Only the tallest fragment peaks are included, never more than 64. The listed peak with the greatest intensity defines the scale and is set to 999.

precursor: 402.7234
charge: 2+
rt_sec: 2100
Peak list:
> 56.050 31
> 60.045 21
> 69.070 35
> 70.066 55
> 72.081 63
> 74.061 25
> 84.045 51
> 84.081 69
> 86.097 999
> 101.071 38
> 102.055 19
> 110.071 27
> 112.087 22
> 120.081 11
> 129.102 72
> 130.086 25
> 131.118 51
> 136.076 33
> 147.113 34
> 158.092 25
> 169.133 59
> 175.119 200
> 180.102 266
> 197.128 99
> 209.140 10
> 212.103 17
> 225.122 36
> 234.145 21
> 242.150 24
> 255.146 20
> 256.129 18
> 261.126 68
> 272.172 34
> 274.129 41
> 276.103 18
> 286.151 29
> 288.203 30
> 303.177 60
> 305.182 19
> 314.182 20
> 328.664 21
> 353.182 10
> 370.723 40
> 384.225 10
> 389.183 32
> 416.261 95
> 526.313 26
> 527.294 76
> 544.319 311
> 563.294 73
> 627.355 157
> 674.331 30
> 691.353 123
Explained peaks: 175.119 y1 +R | 416.261 y4 +AAV | 544.319 y5 +Q | 691.353 y6 +M(+15.99) | 261.126 b2 +LM(+15.99) | 389.183 b3 +Q | 158.092 y1-NH3 | 527.294 y5-NH3 | 627.355 y6-CH4SO | 674.331 y6-NH3 | 197.128 b2-CH4SO | 370.723 parent-CH4SO(2+) | 242.150 internal-AAV | 276.103 internal-M(+15.99)Q | 72.081 immonium V | 84.045 immonium Q-NH3 | 86.097 immonium L/I | 101.071 immonium Q | 112.087 immonium R-NH3
Possible peptides: {"LM(+15.99)QAAVR": "uncertain, 60%", "none of these": "uncertain, 40%"}

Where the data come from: The sample is from Mus musculus. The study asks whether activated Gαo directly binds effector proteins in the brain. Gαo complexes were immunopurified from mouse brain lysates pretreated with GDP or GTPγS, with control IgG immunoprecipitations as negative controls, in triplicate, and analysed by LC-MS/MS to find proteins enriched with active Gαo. Recorded for this sample: material: whole brain lysate immunoprecipitate; treatment: anti-Gαo IP, GDP; dose: 100 µM nucleotide; extract: gel plug in-gel tryptic digest. Cleavage enzyme: trypsin. Acquired on Q Exactive Plus.